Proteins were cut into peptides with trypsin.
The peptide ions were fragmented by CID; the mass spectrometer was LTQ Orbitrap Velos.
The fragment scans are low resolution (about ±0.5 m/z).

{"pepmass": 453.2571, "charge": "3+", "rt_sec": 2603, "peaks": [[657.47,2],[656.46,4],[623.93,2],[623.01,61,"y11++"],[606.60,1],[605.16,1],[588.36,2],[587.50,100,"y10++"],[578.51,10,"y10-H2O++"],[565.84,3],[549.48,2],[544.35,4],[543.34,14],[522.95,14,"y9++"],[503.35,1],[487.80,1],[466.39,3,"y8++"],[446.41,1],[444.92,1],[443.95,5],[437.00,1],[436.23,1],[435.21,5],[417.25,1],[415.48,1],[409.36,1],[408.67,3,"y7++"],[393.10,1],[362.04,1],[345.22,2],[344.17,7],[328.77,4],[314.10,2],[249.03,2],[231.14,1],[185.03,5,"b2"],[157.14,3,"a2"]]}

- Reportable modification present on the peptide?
  No, nothing to report.

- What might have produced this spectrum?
  IAEIDAEILKDK
Probability correct: 99%

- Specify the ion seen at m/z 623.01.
  What appears at m/z 623.01 is y11++, namely the last 11 residues (AEIDAEILKDK), charge 2+.

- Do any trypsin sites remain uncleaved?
  After K10; 1 in total.

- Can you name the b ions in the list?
  b2.

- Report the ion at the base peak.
  The ion y10++ accounts for m/z 587.50: the last 10 residues (EIDAEILKDK), charge 2+.